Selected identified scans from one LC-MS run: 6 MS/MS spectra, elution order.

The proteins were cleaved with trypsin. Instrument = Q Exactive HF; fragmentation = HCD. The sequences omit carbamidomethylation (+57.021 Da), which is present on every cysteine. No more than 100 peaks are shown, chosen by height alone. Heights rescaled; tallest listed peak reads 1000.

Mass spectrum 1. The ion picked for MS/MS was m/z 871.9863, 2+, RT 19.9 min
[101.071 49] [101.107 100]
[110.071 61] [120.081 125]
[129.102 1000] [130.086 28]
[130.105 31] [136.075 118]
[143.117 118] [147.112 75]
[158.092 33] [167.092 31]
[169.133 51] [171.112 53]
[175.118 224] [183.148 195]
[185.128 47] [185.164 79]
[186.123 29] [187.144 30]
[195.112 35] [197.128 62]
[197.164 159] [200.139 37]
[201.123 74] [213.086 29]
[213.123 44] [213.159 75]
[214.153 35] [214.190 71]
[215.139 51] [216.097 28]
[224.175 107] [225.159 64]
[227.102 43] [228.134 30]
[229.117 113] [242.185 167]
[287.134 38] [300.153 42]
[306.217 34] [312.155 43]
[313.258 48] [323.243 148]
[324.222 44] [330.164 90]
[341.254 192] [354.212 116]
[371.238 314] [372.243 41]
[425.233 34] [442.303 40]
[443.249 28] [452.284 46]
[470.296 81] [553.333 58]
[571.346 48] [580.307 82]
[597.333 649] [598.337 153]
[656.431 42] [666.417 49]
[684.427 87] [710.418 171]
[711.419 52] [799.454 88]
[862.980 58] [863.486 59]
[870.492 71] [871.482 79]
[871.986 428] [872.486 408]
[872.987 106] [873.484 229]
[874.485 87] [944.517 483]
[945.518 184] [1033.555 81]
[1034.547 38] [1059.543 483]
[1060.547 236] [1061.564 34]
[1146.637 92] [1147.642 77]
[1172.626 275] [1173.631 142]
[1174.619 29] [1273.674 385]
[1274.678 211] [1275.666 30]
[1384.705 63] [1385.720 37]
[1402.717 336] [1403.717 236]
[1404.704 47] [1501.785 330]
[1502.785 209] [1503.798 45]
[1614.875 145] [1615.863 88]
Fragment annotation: y1+ (175.118), y3+ (371.238), y5+ (597.333), y6+ (710.418), y8+ (944.517), y9+ (1059.543), y10+ (1172.626), y11+ (1273.674), y12+ (1402.717), y13+ (1501.785), y14+ (1614.875), b2+ (242.185), b3+ (341.254), b4+ (470.296), b5+ (571.346), b6+ (684.427), b7+ (799.454), b9+ (1033.555), b10+ (1146.637), y1-NH3+ (158.092), y3-NH3+ (354.212), y5-NH3+ (580.307), y12-H2O+ (1384.705), b2-H2O+ (224.175), b2-NH3+ (225.159), b3-H2O+ (323.243), b4-H2O+ (452.284), b5-H2O+ (553.333), b6-H2O+ (666.417), a1+ (101.107), a2+ (214.190), a3+ (313.258), a4+ (442.303), a6+ (656.431), p-H2O++ (862.980), p++ (871.986), int PV-CO (169.133), int LV-CO (185.164), int TL-CO (187.144), int PV (197.128), int VE-CO (201.123), int LV (213.159), int TL (215.139), int PE (227.102), int VE (229.117), int LDA (300.153), int VET-H2O (312.155), int VET (330.164), int LVET (443.249), immonium Y (136.075), y3+ M+1 (372.243), y5+ M+1 (598.337), y6+ M+1 (711.419), p-H2O++ M+1 (863.486), p++ M+1 (872.486), p++ M+2 (872.987), y8+ M+1 (945.518), y9+ M+1 (1060.547), b10+ M+1 (1147.642), y10+ M+1 (1173.631), y11+ M+1 (1274.678), y12-H2O+ M+1 (1385.720), y12+ M+1 (1403.717), y13+ M+1 (1502.785), y13+ M+2 (1503.798)
Sequence: KLVETLDAYIPEPVR [0.99]
Observed mass: 1741.958 Da

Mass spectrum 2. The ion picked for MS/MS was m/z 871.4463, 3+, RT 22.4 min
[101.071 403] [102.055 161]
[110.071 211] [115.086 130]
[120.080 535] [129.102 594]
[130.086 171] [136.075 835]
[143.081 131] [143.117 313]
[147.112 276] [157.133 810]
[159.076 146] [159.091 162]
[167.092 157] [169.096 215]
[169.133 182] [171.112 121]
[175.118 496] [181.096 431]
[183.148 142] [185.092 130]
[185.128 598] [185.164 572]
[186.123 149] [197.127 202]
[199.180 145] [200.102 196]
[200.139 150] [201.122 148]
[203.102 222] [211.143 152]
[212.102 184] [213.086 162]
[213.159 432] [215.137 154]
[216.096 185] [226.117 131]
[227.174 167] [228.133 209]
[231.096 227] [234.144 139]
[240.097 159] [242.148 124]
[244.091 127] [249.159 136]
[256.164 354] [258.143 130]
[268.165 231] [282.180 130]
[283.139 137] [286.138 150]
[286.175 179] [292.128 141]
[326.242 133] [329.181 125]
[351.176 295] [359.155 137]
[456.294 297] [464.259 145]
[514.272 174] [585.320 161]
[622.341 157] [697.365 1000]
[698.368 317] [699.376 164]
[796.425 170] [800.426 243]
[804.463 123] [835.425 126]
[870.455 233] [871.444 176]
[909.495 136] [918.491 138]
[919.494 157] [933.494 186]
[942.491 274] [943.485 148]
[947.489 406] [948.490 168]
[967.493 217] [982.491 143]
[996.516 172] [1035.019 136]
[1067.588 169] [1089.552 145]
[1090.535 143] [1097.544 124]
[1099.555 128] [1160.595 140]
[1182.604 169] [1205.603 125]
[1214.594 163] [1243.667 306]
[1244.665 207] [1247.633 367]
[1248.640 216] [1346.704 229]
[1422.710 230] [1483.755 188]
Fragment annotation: y1+ (175.118), y5+ (697.365), y6+ (796.425), y9+ (1067.588), y10+ (1182.604), y19++ (1097.544), b2+ (143.081), b3+ (256.164), a2+ (115.086), p+++ (871.444), immonium Q (101.071), immonium E (102.055), immonium Y (136.075), y5+ M+1 (698.368)
Sequence: AALYQQAEAQLDKDSALVPVYYR [0.90]
Observed mass: 2611.317 Da
Apparently also in the isolation window: ALTEQANTLWHVSNVFTNEPALR (3+, m/z 871.11): b2+ (185.128), b3+ (286.175), y4+ (456.294), y6+ (699.376), y7+ (800.426), y8+ (947.489), y10+ (1160.595), y11+ (1247.633), y12+ (1346.704), y13+ (1483.755)

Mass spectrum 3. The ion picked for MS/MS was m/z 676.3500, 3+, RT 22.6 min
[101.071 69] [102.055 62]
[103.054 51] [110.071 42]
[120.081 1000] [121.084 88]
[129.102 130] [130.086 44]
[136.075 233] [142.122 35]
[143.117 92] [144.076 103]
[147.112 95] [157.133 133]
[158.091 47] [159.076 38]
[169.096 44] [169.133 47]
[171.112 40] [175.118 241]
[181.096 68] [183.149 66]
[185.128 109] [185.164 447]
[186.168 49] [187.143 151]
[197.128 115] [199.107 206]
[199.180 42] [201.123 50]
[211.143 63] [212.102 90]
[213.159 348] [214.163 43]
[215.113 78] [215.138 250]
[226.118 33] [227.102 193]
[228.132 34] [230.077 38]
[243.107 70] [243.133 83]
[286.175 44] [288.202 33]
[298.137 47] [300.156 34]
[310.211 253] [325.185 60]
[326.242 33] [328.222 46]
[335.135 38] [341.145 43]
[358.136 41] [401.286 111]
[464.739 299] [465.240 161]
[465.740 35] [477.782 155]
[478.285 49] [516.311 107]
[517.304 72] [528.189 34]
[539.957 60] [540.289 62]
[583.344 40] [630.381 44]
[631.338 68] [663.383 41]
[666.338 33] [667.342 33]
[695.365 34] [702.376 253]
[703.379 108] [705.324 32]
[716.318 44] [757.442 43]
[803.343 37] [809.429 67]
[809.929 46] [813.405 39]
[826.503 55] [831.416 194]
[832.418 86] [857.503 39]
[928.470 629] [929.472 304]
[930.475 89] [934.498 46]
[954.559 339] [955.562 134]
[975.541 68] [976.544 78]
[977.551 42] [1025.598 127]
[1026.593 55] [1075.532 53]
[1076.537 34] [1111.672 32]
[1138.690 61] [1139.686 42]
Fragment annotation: y1+ (175.118), y2+ (288.202), y3+ (401.286), y4+ (516.311), y5+ (631.338), y6+ (702.376), y7+ (831.416), y8+ (928.470), y8++ (464.739), y9+ (1075.532), b2+ (213.159), b3+ (326.242), b6+ (583.344), y1-NH3+ (158.091), y7-H2O+ (813.405), b10-H2O+ (934.498), a2+ (185.164), int PT-CO (171.112), int PT-H2O (181.096), int PT (199.107), int PE (227.102), int GAN (243.107), int LE (243.133), int PEA (298.137), int LEG (300.156), int PEADD (528.189), immonium E (102.055), immonium F (120.081), immonium F M+1 (121.084), a2+ M+1 (186.168), b2+ M+1 (214.163), y8++ M+1 (465.240), y8++ M+2 (465.740), y6+ M+1 (703.379), y7+ M+1 (832.418), y8+ M+1 (929.472), y8+ M+2 (930.475), y9+ M+1 (1076.537)
Sequence: LVLEGANGPTFPEADDILR [0.99]
Observed mass: 2026.028 Da
Apparently also in the isolation window: LTIAPNLLEQLK (2+, m/z 676.91): y1+ (147.112), b2+ (215.138), b3+ (328.222), y5+ (630.381), y7+ (857.503), y8+ (954.559), y9+ (1025.598)

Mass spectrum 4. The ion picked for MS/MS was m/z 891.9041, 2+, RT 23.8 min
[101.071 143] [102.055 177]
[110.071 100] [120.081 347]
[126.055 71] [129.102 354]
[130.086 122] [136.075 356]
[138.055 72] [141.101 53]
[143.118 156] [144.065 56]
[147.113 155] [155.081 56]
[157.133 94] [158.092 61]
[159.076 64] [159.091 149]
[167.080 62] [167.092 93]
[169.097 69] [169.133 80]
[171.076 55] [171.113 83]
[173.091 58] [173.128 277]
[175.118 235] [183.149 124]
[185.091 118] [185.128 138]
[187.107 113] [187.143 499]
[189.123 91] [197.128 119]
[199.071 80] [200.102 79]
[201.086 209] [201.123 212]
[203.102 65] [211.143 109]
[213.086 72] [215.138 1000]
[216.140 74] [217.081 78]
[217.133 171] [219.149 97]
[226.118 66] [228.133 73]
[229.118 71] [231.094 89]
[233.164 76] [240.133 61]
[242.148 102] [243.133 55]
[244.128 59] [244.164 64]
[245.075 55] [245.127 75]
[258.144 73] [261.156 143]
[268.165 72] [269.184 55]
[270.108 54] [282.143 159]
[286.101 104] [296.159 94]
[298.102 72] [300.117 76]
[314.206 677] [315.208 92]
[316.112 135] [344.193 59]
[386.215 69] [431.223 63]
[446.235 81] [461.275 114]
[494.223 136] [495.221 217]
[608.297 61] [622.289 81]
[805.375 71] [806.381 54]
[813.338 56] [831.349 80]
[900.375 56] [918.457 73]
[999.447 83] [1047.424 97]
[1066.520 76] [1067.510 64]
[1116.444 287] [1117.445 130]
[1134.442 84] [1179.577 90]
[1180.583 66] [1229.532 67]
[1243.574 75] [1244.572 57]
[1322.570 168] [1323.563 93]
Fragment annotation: y1+ (147.113), y2+ (261.156), y4+ (495.221), y8+ (999.447), y10+ (1243.574), y10++ (622.289), b3+ (296.159), y1-H2O+ (129.102), y1-NH3+ (130.086), y2-NH3+ (244.128), y3-CH4SO+ (344.193), y4-CH4SO+ (431.223), y10-CH4SO+ (1179.577), a2+ (197.128), a3+ (268.165), immonium Q (101.071), immonium E (102.055), immonium F (120.081), immonium Y (136.075), y10-CH4SO+ M+1 (1180.583), y10+ M+1 (1244.572)
Sequence: (-17.03)-QLAEDPFNNYLSM(+15.99)NK [0.99]
Observed mass: 1781.794 Da

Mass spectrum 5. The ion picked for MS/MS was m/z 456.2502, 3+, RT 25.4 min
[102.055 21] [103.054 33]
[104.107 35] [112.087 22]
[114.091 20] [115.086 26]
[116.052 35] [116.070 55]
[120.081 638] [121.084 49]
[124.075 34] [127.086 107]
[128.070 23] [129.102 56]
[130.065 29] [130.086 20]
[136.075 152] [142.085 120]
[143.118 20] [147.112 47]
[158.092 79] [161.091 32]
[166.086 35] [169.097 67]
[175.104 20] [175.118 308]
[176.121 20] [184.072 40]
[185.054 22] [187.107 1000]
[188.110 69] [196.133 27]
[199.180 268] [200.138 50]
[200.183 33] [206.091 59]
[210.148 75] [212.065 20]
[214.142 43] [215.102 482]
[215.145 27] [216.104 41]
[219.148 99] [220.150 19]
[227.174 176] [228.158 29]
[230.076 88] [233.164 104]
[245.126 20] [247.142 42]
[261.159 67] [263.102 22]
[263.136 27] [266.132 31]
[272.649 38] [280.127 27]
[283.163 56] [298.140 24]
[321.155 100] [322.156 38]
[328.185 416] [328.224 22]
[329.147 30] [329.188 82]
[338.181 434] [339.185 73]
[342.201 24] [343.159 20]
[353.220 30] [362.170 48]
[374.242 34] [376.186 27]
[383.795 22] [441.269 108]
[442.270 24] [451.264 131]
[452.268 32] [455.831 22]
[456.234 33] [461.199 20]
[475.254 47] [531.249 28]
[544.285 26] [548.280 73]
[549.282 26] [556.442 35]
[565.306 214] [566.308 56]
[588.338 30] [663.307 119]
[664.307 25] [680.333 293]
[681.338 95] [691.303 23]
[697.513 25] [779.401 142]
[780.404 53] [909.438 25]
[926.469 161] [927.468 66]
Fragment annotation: y1+ (175.118), y2+ (338.181), y3+ (451.264), y4+ (565.306), y5+ (680.333), y6+ (779.401), y7+ (926.469), b2+ (215.102), b3+ (328.185), b4+ (441.269), b5+ (588.338), y1-NH3+ (158.092), y2-NH3+ (321.155), y4-NH3+ (548.280), y5-NH3+ (663.307), y7-NH3+ (909.438), a2+ (187.107), int LL-CO (199.180), int FV-CO (219.148), int LL (227.174), int DN (230.076), int LF-CO (233.164), int FV (247.142), int LF (261.159), int DNI (343.159), int FVD (362.170), int LLF (374.242), int LFVD (475.254), immonium R-NH3 (112.087), immonium F (120.081), immonium Y (136.075), immonium F M+1 (121.084), y1+ M+1 (176.121), a2+ M+1 (188.110), int LL-CO M+1 (200.183), b2+ M+1 (216.104), int FV-CO M+1 (220.150), y2-NH3+ M+1 (322.156), b3+ M+1 (329.188), y2+ M+1 (339.185), b4+ M+1 (442.270), y3+ M+1 (452.268), y4-NH3+ M+1 (549.282), y4+ M+1 (566.308), y5-NH3+ M+1 (664.307), y5+ M+1 (681.338), y6+ M+1 (780.404), y7+ M+1 (927.468)
Sequence: DVLLFVDNIYR [0.99]
Observed mass: 1365.729 Da

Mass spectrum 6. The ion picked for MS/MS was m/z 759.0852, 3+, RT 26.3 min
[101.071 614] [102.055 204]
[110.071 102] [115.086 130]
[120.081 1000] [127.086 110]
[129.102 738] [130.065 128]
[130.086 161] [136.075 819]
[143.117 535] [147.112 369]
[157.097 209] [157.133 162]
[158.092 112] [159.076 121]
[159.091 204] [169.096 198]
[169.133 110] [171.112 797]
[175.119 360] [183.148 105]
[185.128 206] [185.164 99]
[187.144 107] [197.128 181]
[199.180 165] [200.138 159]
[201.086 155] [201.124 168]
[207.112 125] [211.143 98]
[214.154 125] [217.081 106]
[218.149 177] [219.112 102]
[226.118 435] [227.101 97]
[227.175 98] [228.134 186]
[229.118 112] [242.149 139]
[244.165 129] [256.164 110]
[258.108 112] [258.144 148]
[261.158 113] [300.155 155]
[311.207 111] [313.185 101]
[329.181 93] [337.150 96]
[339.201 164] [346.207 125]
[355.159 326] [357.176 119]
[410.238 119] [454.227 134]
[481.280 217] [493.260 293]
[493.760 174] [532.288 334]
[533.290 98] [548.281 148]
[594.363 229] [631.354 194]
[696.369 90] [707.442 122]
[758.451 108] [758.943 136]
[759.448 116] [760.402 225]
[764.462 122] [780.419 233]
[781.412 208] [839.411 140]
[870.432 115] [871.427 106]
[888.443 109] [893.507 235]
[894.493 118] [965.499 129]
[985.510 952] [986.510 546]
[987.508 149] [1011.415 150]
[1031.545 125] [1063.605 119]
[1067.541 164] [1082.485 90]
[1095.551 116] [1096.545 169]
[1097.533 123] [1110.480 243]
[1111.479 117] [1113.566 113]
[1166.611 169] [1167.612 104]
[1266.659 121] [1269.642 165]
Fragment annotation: y1+ (147.112), y2+ (218.149), y3+ (346.207), y4+ (532.288), y5+ (631.354), y7+ (888.443), y8+ (985.510), y8++ (493.260), y9+ (1113.566), y11+ (1269.642), b2+ (171.112), b3+ (300.155), b9+ (780.419), b10+ (893.507), b12+ (1063.605), y1-H2O+ (129.102), y1-NH3+ (130.086), y2-H2O+ (200.138), y2-NH3+ (201.124), y3-NH3+ (329.181), y7-H2O+ (870.432), y9-H2O+ (1095.551), y9-NH3+ (1096.545), y9-H2O++ (548.281), a2+ (143.117), int PAG (226.118), int AGL (242.149), int LAA (256.164), int AGLA (313.185), int PQE-H2O (337.150), int PAGL (339.201), int PQE (355.159), int QEV (357.176), int PAGLA (410.238), int PQEV (454.227), immonium Q (101.071), immonium E (102.055), immonium W (159.091), y8++ M+1 (493.760), y4+ M+1 (533.290), y8+ M+1 (986.510), y8+ M+2 (987.508)
Sequence: VAEPAGLAALLGVQPQEVWQAK [0.99]
Observed mass: 2274.234 Da